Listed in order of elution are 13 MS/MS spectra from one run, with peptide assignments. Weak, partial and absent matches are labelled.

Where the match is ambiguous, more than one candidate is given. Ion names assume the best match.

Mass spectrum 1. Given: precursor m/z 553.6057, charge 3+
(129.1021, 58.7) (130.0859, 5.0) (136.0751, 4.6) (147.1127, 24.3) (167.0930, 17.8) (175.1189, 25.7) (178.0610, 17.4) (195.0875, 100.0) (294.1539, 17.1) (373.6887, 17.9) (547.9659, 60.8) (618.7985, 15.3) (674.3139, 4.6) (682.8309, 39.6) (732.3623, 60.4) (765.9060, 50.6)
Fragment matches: 167.09 [a2+] | 175.12 [y1+] | 195.09 [b2+] | 294.15 [b3+] | 618.80 [y11++] | 674.31 [y12-NH3++] | 682.83 [y12++] | 732.36 [y13++]
Top hit: GHVQSFAAGIEDRDR via the M+1 peak
ID confidence: 90%
Other contenders: nothing close
Mods: none; Monoisotopic mass: 1656.7968 Da; Cleavages seen: 4 of 14; Species: Pseudomonas putida; Observed mass: 1657.795 Da (M+1 peak); Order not shown by the fragments: G1-H2, S5-D14

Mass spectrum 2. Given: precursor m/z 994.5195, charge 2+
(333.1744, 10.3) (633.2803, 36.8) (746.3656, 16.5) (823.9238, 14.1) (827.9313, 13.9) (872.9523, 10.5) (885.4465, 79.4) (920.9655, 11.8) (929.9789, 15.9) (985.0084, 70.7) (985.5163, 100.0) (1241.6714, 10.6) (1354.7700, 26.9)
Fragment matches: 333.17 [y3+] | 633.28 [y6+] | 746.37 [y7+] | 827.93 [b14++] | 872.95 [y15++] | 885.45 [b15++] | 920.97 [b16++] | 985.01 [p-H2O++] | 985.52 [p-H2O++ iso1] | 1241.67 [b10+]
Top hit: EIVHELNRHIIGQDDAK via the M+1 peak
ID confidence: 90%
Other contenders: nothing close
Mods: none; Monoisotopic mass: 1986.0283 Da; Cleavages seen: 6 of 16; Species: Pseudomonas putida; Observed mass: 1987.024 Da (M+1 peak); Order not shown by the fragments: E1-I2, V3-I10, G12-D14

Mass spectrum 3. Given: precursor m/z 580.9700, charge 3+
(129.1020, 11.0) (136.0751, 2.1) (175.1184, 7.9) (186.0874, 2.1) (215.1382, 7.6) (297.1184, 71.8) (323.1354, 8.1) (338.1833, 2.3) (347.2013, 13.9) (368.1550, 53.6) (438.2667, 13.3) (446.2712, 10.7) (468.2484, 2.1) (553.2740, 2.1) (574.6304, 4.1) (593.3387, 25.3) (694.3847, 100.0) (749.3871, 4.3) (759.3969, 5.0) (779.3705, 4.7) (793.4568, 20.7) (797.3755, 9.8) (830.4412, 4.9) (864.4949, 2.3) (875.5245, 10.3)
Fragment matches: 129.10 [y1-H2O+] | 136.08 [imm(Y)] | 215.14 [a2+] | 468.25 [y4+] | 553.27 [b5-H2O+] | 574.63 [p-H2O+++] | 749.39 [y13++] | 759.40 [y6+] | 779.37 [b7-H2O+] | 797.38 [b7+] | 830.44 [y7+]
Top hit: EIGRDPELAYKYTGK via the M+1 peak
ID confidence: 90%
Other contenders: nothing close
Mods: none; Monoisotopic mass: 1738.8890 Da; Cleavages seen: 5 of 14; Species: Pseudomonas putida; Observed mass: 1739.888 Da (M+1 peak); Order not shown by the fragments: E1-I2, G3-E7, Y10-K11, Y12-K15

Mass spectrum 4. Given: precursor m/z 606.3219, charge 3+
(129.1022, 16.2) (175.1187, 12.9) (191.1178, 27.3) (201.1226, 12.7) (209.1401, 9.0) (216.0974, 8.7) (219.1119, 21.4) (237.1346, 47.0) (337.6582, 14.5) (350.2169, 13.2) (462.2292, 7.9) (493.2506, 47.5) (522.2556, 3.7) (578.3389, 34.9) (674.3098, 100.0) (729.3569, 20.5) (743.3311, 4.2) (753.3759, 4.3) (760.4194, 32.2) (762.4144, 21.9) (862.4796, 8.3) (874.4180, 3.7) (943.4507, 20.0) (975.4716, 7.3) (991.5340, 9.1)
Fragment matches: 129.10 [y1-H2O+] | 209.14 [a2+] | 237.13 [b2+] | 350.22 [b3+] | 729.36 [b6+] | 760.42 [y7+] | 943.45 [b8+]
Top hit: VHITYDVDIGDAIEKK via the M+1 peak
ID confidence: 65%
Other contenders: VHITYDVDIGDALEKK via the M+1 peak (confidence 25%)
The I/L forms fit the peaks equally well.
Observed mass: 1815.944 Da (M+1 peak)

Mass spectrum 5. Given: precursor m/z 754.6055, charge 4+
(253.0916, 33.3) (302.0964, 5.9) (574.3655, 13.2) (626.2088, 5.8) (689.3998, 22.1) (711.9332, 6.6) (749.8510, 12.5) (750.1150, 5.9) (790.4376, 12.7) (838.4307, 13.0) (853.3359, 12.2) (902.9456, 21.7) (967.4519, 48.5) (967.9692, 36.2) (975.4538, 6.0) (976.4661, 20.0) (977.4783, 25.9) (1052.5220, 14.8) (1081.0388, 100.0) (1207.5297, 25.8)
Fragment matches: 253.09 [b2+] | 574.37 [y5+] | 626.21 [b6+] | 689.40 [y6+] | 749.85 [p-NH3++++] | 790.44 [y7+] | 838.43 [y15++] | 853.34 [b8+] | 902.95 [y16++] | 975.45 [b19++] | 1052.52 [y19++] | 1081.04 [y20++]
Top hit: DHGNSDQVGGLEEALRGVDNC[Carbamidomethyl]TDASLRK via the M+2 peak
ID confidence: 90%
Other contenders: nothing close
Mods: carbamidomethylation on C21; Monoisotopic mass: 3012.3955 Da; Cleavages seen: 10 of 27; Species: Pseudomonas putida; Observed mass: 3014.393 Da (M+2 peak); Order not shown by the fragments: D1-H2, G3-D6, Q7-V8, G10-E12, A14-D19, N20-C21, A24-K28

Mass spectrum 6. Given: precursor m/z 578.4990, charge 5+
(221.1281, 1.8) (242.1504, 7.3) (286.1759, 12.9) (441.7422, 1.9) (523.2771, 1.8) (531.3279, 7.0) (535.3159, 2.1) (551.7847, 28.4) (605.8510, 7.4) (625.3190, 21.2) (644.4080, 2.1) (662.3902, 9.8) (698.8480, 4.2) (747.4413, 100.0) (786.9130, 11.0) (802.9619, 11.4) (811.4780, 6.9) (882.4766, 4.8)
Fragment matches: 286.18 [b3+] | 441.74 [y8++] | 523.28 [y9++] | 551.78 [y10++] | 625.32 [y11++] | 698.85 [y12++] | 882.48 [y8+]
Top hit: TAILGIDGKGEYATTFFGYGENGKIHK via the M+1 peak
ID confidence: 60%
Other contenders: nothing close
Observed mass: 2887.459 Da (M+1 peak)

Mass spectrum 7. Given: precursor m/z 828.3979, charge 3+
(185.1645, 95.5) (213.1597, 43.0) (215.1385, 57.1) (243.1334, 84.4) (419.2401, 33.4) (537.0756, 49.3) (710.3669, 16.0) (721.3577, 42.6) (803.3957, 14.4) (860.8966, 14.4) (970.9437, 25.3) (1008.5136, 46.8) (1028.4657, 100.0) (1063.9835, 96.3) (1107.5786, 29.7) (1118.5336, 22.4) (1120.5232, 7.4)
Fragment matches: 215.14 [a2+] | 243.13 [b2+] | 419.24 [y3+] | 710.37 [y12++] | 803.40 [y14++] | 970.94 [y17++] | 1028.47 [y18++] | 1063.98 [y19++] | 1120.52 [y20++]
Top hit: ELIAN[Deamidated]GYDADATEVRVETDFPR via the M+1 peak
ID confidence: 90%
Other contenders: nothing close
Mods: deamidation on N5; Monoisotopic mass: 2481.1660 Da; Cleavages seen: 7 of 21; Species: Pseudomonas putida; Observed mass: 2482.172 Da (M+1 peak); Order not shown by the fragments: E1-L2, G6-D8, A9-D10, A11-D19, F20-R22

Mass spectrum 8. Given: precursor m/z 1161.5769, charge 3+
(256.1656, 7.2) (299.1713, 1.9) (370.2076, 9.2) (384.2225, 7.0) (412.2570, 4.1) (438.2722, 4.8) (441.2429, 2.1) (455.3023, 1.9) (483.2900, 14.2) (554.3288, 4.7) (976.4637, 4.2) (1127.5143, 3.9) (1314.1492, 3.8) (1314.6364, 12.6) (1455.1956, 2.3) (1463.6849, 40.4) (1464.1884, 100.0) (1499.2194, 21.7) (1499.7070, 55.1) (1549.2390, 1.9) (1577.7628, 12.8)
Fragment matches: 256.17 [b3+] | 299.17 [QGL internal] | 384.22 [b5+] | 483.29 [b6+] | 554.33 [b7+] | 1127.51 [y10+] | 1314.64 [y24++] | 1455.20 [y27-H2O++] | 1464.19 [y27++] | 1499.71 [y28++] | 1549.24 [y29++] | 1577.76 [y30++]
Top hit: LAAAGVAPSDGN[Deamidated]VGFELLDKEQGLGTSQFMEATR via the M+2 peak
ID confidence: 40%
Other contenders: LAAAGVAPSDGNVGFELLDKEQ[Deamidated]GLGTSQFMEATR via the M+2 peak (confidence 10%); LAAAGVAPSDGNVGFELLDKEQGLGTSQFMEATR via the M+3 peak (confidence 5%)
A deamidated peptide is hard to tell from a heavier isotope of the unmodified one.
Observed mass: 3481.709 Da (M+2 peak)

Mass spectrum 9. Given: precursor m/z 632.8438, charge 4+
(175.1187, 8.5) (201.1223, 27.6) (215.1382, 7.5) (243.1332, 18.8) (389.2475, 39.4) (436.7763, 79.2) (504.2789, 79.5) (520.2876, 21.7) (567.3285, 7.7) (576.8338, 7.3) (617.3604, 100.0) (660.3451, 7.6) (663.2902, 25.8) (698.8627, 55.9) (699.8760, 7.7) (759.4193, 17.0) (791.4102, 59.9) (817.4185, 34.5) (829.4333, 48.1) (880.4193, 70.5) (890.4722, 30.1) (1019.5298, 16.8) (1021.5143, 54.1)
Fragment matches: 175.12 [y1+] | 201.12 [SL internal] | 215.14 [LT internal] | 243.13 [EL internal] | 389.25 [y3+] | 504.28 [y4+] | 520.29 [b9++] | 576.83 [b10++] | 617.36 [y5+] | 698.86 [b12++] | 829.43 [b7+]
Top hit: IAHQHELPLLEDLGSGSLLDLTR via the M+1 peak
ID confidence: 90%
Other contenders: nothing close
Mods: none; Monoisotopic mass: 2526.3442 Da; Cleavages seen: 8 of 22; Species: Pseudomonas putida; Observed mass: 2527.346 Da (M+1 peak); Order not shown by the fragments: I1-L7, P8-L9, E11-D12, L13-L18, L21-T22

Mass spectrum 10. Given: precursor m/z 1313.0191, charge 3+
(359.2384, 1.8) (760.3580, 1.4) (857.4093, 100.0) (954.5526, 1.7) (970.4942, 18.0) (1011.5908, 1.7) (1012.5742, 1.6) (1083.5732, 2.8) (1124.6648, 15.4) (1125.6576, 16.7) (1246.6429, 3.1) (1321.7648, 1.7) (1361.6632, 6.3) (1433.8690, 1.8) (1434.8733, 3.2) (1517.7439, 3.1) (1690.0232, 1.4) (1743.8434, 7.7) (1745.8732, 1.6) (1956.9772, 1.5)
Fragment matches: 359.24 [y3+] | 760.36 [y7+] | 857.41 [y8+] | 954.55 [b9+] | 970.49 [y9+] | 1011.59 [b10+] | 1083.57 [y10+] | 1124.66 [b11+] | 1246.64 [y11+] | 1361.66 [y12+] | 1433.87 [b14+] | 1517.74 [y14+] | 1743.84 [y16+]
Top hit: IAITEANKLGIPVIGVVDTN[Deamidated]SSPEGVDYIIPGNDDAIR
ID confidence: 35%
Other contenders: IAITEAN[Deamidated]KLGIPVIGVVDTNSSPEGVDYIIPGNDDAIR (confidence 15%); IAITEANKLGIPVIGVVDTNSSPEGVDYIIPGNDDAIR via the M+1 peak (confidence 15%)
Observed mass: 3936.035 Da

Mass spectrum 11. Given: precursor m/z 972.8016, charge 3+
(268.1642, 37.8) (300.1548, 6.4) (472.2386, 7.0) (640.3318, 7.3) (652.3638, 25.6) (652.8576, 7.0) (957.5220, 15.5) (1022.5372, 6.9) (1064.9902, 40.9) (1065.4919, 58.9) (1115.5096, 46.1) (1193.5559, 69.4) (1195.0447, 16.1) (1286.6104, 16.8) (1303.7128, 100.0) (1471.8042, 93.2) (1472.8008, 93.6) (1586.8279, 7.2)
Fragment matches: 1064.99 [y18++] | 1065.49 [y18++ iso1] | 1115.51 [y19++] | 1193.56 [y21++] | 1286.61 [y22++]
Top hit: IASAWGVTPSELVMVGDYRFDLDC[Carbamidomethyl]GR via the M+2 peak
ID confidence: 60%
Other contenders: nothing close
Observed mass: 2915.383 Da (M+2 peak)

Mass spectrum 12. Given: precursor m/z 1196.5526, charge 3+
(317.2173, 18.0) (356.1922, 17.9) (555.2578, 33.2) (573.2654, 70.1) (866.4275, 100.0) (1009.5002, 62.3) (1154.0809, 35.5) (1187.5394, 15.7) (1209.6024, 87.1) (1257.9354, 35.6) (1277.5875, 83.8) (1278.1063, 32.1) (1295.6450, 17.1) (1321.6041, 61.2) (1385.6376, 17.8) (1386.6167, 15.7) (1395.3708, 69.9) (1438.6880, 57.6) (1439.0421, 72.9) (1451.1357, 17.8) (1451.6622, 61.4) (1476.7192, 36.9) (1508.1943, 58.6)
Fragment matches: 317.22 [y3+] | 555.26 [b5-H2O+] | 573.27 [b5+] | 866.43 [y8+] | 1187.54 [y21-H2O++] | 1278.11 [y22++] | 1321.60 [y23++] | 1451.66 [y25++] | 1508.19 [y26++]
Top hit: EMVNVLMESYPPFSFLNDHN[Deamidated]QLDGYDVDVAK
ID confidence: 25%
Other contenders: EMVNVLMESYPPFSFLN[Deamidated]DHNQLDGYDVDVAK (confidence 20%); EMVNVLMESYPPFSFLNDHNQ[Deamidated]LDGYDVDVAK (confidence 10%)
Positional isomers that this scan does not fully resolve.
Observed mass: 3586.636 Da

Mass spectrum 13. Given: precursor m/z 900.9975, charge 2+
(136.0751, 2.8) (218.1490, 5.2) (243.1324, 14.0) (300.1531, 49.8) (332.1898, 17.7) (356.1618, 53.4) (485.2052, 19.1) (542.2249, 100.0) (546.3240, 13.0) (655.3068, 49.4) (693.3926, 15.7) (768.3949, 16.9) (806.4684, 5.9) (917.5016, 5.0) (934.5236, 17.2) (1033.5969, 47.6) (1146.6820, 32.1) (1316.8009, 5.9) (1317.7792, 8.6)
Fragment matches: 218.15 [y2+] | 243.13 [LE internal] | 300.15 [LEG internal] | 332.19 [y3+] | 356.16 [b3+] | 485.21 [b4+] | 542.22 [b5+] | 546.32 [y5+] | 655.31 [b6+] | 693.39 [y6+] | 768.39 [b7+] | 806.47 [y7+] | 917.50 [y8-NH3+] | 934.52 [y8+] | 1033.60 [y9+] | 1146.68 [y10+] | 1316.80 [y12+]
Top hit: C[Pyro-carbamidomethyl]VLEGLIVQLFTLNAK
ID confidence: 70%
Other contenders: nothing close
Observed mass: 1799.980 Da

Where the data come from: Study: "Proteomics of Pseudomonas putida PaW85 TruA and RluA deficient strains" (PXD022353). Species sampled: Pseudomonas putida KT2440. Conditions of this sample: strain: PaW85 (KT2440 isogenic); material: whole cells; genotype: wild type; medium: M9 glucose + casamino acids; time: mid-log phase. enzyme=trypsin. Analysis was carried out on LTQ Orbitrap XL.